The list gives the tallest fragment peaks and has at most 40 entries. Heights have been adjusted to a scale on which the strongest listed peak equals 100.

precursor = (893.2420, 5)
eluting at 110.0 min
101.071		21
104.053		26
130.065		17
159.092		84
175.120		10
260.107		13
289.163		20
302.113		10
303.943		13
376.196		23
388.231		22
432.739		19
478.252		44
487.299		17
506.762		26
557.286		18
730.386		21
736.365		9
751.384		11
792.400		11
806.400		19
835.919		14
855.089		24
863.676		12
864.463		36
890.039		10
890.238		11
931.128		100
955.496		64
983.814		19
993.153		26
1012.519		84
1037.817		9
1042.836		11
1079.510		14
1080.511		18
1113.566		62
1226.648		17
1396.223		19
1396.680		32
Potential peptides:
1. ARGETVHLPC(cam)TFTLSPEDHGPLFIDWMQLTGPQNEVVNR, very likely
Mods: carbamidomethylation on C10; Chemical formula: C197H301N55O60S2; Monoisotopic mass: 4461.1634 Da; Precursor mass error: +2.3 ppm; Explained intensity: 84%; Backbone bonds with an ion: 16 of 38; Protein match: CAR-like soluble protein (Gm1123, Q1RME4); Protein positions: 282-320; Species: Mus musculus; Measured neutral mass: 4461.174 Da
Fragment matches: 931.13 [b25+++]; 1012.52 [y9]; 159.09 [Imm-W]; 955.50 [y8]; 1113.57 [y10]; 478.25 [y8++]; 864.46 [b8]; 1396.68 [y24++]; 506.76 [y9++]; 993.15 [b26+++]; 104.05 [Imm-M]; 855.09 [b23+++]; 376.20 [b7++]; 388.23 [y3]; 730.39 [y6]; 101.07 [Imm-Q]; 289.16 [y2]; 432.74 [b8++]; 557.29 [y10++]; 1226.65 [y11]; 487.30 [y4]; 1079.51 [b28+++]; 835.92 [b15++]; 260.11 [MQ internal]; 751.38 [b7]; 792.40 [b14++]; 302.11 [DW internal]; 175.12 [y1]

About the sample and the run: The sample under study is from Mus musculus. Sample conditions: genotype: wild type; health: healthy. The protease here was trypsin. Measured on Q Exactive HF-X (HCD).